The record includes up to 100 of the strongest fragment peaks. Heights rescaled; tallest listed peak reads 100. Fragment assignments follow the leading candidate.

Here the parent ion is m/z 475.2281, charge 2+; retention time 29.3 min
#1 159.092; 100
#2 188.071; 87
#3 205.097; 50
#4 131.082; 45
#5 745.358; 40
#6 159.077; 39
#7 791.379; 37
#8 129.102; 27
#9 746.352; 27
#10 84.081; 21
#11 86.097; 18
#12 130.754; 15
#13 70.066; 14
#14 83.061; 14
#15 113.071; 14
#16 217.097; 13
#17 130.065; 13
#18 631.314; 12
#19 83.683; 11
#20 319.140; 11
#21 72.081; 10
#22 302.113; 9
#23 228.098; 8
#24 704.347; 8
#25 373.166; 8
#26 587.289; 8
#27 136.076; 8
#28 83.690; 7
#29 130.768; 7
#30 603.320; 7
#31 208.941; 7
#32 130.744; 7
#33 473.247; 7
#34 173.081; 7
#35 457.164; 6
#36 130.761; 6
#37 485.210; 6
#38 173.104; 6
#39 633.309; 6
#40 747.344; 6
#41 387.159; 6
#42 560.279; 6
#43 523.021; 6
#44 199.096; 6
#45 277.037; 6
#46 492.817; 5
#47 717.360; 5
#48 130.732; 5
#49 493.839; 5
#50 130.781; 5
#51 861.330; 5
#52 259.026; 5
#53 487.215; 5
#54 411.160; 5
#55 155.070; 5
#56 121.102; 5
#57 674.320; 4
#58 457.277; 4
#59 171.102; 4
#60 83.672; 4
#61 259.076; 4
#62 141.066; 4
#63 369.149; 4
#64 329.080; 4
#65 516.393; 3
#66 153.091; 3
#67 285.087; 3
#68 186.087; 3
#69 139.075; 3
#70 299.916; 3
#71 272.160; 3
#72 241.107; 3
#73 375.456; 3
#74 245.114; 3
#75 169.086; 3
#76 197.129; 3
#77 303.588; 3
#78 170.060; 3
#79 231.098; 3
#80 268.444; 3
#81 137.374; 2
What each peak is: 131.082 is a2, 141.066 is b2-H2O, 159.077 is b2, 159.092 is immonium W, 186.087 is internal-AN, 205.097 is y1, 228.098 is b3-H2O, 302.113 is y2-NH3, 319.140 is y2, 473.247 is b5, 560.279 is b6, 603.320 is a7, 631.314 is b7, 633.309 is y5, 704.347 is y6, 717.360 is a8, 745.358 is b8, 791.379 is y7
Assignment: ASSARSANW
Estimated probability: 99%
Monoisotopic mass: 948.4413 Da; Share of listed intensity explained: 43%; Bond coverage: 7 of 8; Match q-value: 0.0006; Source protein: Lysyl oxidase homolog 3 (LOXL3, P58215); Position in protein: 562-570

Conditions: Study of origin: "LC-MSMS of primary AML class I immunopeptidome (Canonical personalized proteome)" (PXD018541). Sample from Homo sapiens. Sample conditions: material: leukemic blasts; clinical group: acute myeloid leukemia; extract: MHC class I peptides. These peptides were analyzed without prior protease digestion. The measurements were made on Q Exactive HF.